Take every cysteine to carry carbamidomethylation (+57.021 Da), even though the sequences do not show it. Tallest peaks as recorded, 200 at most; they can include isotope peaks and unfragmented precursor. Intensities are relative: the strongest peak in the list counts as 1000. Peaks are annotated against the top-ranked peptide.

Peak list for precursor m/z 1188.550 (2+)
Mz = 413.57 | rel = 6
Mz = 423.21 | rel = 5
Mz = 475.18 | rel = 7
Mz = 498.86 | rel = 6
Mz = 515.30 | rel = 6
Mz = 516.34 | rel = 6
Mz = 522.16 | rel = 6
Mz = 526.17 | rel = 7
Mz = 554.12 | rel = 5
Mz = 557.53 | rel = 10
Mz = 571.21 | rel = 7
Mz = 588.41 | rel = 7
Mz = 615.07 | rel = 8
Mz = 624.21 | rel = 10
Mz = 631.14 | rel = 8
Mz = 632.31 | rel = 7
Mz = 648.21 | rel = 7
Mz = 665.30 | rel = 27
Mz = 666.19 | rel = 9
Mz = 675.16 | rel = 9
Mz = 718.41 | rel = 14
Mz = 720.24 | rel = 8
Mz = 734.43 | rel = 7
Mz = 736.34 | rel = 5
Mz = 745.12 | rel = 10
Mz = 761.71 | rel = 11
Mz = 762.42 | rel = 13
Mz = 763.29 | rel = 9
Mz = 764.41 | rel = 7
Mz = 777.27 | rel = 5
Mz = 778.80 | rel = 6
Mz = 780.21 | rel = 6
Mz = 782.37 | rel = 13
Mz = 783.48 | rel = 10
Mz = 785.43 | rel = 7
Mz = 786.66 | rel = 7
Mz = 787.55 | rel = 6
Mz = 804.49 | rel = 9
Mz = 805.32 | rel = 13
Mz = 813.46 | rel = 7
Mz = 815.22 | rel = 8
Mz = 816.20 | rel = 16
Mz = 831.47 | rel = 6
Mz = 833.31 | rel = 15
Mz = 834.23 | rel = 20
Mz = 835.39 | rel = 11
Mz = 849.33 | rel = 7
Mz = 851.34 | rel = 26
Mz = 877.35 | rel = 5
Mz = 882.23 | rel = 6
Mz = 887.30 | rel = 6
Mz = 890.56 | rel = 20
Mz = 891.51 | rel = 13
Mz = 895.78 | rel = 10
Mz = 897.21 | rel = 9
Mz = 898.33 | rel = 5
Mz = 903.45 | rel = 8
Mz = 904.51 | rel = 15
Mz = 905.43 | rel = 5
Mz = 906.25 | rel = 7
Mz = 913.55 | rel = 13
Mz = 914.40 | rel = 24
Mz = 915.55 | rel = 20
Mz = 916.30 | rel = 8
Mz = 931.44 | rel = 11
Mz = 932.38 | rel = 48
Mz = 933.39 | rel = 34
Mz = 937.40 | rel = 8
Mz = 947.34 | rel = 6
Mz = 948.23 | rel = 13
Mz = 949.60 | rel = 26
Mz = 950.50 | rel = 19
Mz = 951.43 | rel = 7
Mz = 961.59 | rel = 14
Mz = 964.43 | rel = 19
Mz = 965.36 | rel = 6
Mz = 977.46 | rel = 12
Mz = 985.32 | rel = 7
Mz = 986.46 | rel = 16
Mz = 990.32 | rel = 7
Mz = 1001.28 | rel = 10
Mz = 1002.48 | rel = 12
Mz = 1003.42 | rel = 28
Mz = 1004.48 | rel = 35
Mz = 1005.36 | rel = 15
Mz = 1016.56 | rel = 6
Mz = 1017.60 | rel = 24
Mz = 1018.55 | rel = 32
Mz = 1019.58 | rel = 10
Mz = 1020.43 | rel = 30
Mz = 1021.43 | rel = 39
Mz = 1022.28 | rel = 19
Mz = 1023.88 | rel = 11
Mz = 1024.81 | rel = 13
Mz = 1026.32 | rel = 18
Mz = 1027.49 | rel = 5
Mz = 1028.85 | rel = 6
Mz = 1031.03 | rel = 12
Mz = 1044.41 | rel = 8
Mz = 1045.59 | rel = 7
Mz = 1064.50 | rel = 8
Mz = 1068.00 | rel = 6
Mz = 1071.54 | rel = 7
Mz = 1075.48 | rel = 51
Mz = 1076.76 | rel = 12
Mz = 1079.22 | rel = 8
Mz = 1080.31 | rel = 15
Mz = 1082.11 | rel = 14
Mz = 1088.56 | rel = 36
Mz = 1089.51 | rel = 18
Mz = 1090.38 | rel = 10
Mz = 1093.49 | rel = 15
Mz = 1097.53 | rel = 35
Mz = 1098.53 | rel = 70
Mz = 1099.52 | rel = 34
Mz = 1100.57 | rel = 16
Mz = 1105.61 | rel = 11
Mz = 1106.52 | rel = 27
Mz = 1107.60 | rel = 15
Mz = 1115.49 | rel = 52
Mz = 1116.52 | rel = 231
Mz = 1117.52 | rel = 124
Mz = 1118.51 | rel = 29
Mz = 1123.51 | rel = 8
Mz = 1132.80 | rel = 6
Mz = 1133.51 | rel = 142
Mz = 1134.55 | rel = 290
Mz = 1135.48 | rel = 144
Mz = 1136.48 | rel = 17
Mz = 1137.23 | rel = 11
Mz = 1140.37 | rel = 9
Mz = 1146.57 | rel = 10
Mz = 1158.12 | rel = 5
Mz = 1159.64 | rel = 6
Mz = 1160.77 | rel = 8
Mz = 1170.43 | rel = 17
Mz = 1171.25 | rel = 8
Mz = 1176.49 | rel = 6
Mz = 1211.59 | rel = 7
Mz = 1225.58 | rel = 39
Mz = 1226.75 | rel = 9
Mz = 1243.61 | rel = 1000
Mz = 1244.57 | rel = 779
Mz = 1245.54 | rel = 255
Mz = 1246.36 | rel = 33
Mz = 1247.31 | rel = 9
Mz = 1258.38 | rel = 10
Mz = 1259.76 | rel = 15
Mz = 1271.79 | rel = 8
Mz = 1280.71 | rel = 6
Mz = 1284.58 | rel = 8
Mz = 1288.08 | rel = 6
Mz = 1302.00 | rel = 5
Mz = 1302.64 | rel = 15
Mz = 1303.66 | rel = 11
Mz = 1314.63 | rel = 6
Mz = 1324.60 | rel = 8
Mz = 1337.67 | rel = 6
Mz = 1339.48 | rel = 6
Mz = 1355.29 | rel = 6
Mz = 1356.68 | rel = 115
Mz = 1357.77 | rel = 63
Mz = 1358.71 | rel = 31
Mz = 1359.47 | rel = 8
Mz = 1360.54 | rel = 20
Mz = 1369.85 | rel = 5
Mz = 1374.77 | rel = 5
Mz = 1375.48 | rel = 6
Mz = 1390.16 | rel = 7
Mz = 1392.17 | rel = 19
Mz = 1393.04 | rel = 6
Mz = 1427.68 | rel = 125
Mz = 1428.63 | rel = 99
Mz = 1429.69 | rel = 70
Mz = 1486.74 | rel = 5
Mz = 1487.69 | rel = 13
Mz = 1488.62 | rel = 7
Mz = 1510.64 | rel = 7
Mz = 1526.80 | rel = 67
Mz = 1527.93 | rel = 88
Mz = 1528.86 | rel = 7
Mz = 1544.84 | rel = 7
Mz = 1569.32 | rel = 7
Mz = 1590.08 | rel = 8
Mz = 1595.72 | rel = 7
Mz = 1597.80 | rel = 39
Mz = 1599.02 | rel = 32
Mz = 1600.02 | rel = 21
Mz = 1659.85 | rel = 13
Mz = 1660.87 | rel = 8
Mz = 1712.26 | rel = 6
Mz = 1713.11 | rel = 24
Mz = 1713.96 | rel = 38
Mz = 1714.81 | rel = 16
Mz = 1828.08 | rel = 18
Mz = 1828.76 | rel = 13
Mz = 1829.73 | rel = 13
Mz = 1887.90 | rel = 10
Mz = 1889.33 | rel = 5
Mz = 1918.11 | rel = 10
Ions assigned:
y13 1243.61
y13 M+1 1244.57
b12-17 1116.52
b12 1133.51
y15 1427.68
b12-17 M+1 1117.52
y14 1356.68
y15 M+1 1428.63
y16 1526.80
y14 M+1 1357.77
b12-18 1115.49
y11 1075.48
b10-17 932.38
y13-18 1225.58
y17 1597.80
b10-17 M+1 933.39
y10 1018.55
b11 1020.43
b11-17 1003.42
b7 665.30
y19(2+) 914.40
y8 890.56
y8 M+1 891.51
y10 M+1 1019.58
b7 M+1 666.19
y13-18 M+1 1226.75
Candidate: GGSQGYDNAVAIPAGGAGDEEELAK 0.99
Modifications: none
Backbone bonds with an ion: 10 of 24
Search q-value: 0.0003
Protein match: 33 kDa subunit of oxygen evolving system of photosystem II (KP509_13G017600, A0A8T2TH01)
Observed mass: 2375.085 Da
Residues the ladder does not order: G1-Y6, P13-A14, G16-A17, G18-K25

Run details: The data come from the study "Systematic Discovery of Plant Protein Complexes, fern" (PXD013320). Species sampled: Ceratopteris richardii. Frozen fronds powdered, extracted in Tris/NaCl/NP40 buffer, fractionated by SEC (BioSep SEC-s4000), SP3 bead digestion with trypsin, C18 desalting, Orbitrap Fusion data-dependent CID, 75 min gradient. Digested with trypsin. Spectra from Orbitrap Fusion. Fragment masses are of low resolution, good to about 0.5 m/z.